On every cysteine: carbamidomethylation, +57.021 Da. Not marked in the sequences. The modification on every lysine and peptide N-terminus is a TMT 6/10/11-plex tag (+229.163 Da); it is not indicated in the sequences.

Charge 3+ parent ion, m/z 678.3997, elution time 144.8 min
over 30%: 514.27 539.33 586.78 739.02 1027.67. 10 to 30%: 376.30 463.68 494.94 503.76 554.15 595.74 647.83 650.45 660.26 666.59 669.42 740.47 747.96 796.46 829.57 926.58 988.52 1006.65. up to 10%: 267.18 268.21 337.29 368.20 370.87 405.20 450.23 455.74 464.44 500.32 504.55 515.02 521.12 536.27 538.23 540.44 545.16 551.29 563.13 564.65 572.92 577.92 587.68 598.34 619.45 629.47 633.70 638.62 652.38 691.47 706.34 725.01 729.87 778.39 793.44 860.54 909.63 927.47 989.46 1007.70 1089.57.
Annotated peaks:
ion	m/z
y1	376.30
y2	539.33
y3	652.38
y5	796.46
y6	909.63
y7	1006.65
y7++	503.76
b4	598.34
b5	669.42
b6	740.47
b7	926.58
b7++	463.68
b8	1027.67
b8++	514.27
b9++	563.13
b10++	619.45
b12++	691.47
b13++	747.96
b14++	829.57
y5-H2O	778.39
y7-H2O++	494.94
b13-H2O++	739.02
y8++ or b9-H2O++	554.15
b11++ or y9++	647.83
y2 13C	540.44
b7 13C	927.47
y7 13C	1007.70
Rank 1: SPALAAWTPLGSLYK
Certainty: 0.99
Competing matches: none
Calculated mass: 2032.1763 Da | Precursor error: +0.5 ppm | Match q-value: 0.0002 | Protein match: Uncharacterized protein (PAPYR_10404, A0ABQ8U614) | Taxon: Paratrimastix pyriformis | Measured neutral mass: 2032.177 Da | Order not fixed by the main ion series: S1-L4, G11-S12

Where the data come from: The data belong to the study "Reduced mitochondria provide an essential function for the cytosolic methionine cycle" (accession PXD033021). Organism: Paratrimastix pyriformis. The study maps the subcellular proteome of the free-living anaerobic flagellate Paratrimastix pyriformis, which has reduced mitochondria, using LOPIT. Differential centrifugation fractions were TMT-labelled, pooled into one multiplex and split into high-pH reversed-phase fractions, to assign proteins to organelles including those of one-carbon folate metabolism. Experimental condition: material: cells; tmt channels: differential centrifugation subcellular fractions (LOPIT). The proteins had been digested by trypsin. Fragment spectra were generated by CID and measured on Orbitrap Fusion. The fragment scans are low resolution (about ±0.5 m/z).